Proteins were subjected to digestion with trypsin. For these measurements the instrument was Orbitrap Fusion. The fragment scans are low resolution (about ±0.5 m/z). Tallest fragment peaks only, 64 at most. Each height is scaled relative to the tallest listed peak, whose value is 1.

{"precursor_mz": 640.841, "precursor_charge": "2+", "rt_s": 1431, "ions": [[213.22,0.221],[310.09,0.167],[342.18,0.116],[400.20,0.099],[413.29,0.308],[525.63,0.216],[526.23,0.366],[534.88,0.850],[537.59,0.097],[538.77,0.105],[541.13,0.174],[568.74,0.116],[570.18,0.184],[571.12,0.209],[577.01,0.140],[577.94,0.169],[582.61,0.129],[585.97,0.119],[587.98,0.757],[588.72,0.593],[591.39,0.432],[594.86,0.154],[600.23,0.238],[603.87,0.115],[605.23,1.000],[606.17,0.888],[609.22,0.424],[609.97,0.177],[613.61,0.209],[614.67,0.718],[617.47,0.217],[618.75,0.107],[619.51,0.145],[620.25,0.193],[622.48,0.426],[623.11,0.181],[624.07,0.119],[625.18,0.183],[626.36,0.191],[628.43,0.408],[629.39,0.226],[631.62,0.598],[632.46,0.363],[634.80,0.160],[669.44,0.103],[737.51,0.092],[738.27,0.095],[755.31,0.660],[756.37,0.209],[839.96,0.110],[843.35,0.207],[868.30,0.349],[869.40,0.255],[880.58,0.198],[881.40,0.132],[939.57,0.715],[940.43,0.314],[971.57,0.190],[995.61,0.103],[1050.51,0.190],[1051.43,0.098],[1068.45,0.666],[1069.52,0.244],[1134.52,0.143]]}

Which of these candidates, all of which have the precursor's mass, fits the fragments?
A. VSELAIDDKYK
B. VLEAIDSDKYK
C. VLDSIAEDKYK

B. In terms of matched b and y ions, the counts are 6 for A, 14 for B and 8 for C.

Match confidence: 0.99
Peak labels: 213.22 = b2; 310.09 = y2; 342.18 = b3; 413.29 = b4; 526.23 = b5; 534.88 = y9 2+; 591.39 = y10 2+; 631.62 = precursor-H2O 2+; 738.27 = y6-NH3; 755.31 = y6; 756.37 = y6 iso1; 843.35 = b8; 868.30 = y7; 939.57 = y8; 940.43 = y8 iso1; 971.57 = b9; 1050.51 = y9-H2O; 1051.43 = y9-H2O iso1; 1068.45 = y9; 1069.52 = y9 iso1; 1134.52 = b10